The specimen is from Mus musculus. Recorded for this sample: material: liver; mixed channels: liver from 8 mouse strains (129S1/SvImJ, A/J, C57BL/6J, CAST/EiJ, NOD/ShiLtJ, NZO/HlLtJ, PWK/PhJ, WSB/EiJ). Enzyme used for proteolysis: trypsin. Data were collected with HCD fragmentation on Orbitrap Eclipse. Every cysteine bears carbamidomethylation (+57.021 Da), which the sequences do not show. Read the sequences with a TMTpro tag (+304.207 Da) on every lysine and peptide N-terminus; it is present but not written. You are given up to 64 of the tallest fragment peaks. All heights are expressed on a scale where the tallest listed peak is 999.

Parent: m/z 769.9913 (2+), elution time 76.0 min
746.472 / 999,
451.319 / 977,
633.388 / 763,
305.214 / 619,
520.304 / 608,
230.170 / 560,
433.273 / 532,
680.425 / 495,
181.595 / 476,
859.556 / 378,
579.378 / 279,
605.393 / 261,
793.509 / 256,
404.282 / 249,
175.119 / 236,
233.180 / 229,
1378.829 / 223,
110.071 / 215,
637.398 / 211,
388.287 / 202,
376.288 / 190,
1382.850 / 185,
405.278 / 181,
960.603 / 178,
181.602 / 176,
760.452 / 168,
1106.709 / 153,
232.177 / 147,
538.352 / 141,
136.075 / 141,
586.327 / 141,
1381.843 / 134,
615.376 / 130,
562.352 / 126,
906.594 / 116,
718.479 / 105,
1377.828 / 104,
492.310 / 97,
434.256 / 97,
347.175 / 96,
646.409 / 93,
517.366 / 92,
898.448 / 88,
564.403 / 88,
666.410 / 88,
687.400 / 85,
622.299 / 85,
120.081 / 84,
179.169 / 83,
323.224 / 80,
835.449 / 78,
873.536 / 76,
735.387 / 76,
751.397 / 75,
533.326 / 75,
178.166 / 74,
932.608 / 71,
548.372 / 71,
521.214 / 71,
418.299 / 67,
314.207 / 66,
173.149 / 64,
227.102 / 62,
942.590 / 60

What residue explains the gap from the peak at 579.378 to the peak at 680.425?
The difference is 101.047, which corresponds to threonine (T), residue mass 101.048.

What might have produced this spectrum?
- QSLLLTQK (confidence 0.99)

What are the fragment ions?
y(1) at 451.319; y(2) at 579.378; y(3) at 680.425; y(4) at 793.509; y(5) at 906.594; y(7) at 1106.709; b(1) at 433.273; b(2) at 520.304; b(3) at 633.388; b(4) at 746.472; b(5) at 859.556; b(6) at 960.603; y(2)-17 at 562.352; b(3)-18 at 615.376; b(6)-18 at 942.590; a(1) at 405.278; a(2) at 492.310; a(3) at 605.393; a(4) at 718.479; a(6) at 932.608; internal SLL at 314.207; tag ion at 305.214